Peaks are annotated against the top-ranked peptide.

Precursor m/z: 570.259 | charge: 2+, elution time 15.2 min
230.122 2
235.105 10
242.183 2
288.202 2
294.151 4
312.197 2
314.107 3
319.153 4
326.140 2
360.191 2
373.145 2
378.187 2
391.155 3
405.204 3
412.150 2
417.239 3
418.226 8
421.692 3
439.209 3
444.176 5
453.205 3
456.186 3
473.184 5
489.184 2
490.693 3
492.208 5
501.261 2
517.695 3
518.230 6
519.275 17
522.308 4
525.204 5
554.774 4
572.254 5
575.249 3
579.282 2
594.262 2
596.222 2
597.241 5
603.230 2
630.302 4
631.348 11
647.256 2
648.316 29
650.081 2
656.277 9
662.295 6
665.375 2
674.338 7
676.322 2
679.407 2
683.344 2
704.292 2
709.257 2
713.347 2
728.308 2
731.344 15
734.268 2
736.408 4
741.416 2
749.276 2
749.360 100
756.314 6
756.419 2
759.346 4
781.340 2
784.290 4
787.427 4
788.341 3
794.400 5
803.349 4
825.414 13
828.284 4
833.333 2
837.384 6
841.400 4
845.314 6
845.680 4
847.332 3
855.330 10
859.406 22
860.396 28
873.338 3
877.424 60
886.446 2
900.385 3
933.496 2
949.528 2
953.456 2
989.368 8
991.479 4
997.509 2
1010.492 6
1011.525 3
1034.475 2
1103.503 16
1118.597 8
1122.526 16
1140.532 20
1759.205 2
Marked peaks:
  319.15 y3 +DGK
  418.23 y4 +V
  519.28 y5 +T
  648.32 y6 +E
  749.36 y7 +T
  877.42 y8 +Q
  439.21 y8++
  391.16 b3 +DFQ
  492.21 b4 +T
  501.26 y5-H2O
  630.30 y6-H2O
  731.34 y7-H2O
  859.41 y8-H2O
  860.40 y8-NH3
  373.15 b3-H2O
  603.23 b5-H2O
  704.29 b6-H2O
  803.35 b7-H2O
  235.11 a2
Best hit: DFQTETVDGK
Conf.: 99%
Modifications: none | Calculated monoisotopic mass: 1138.5142 Da | Bonds covered: 6 of 9 | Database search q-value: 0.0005 | Organism: Periconia digitata | Observed mass: 1138.503 Da

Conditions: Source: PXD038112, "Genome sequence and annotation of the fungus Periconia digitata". The sample material stems from Periconia digitata. Experimental condition: strain: Y3 (CNCM I-4278); material: mycelium. Digestion protease: trypsin. Instrument = timsTOF Pro.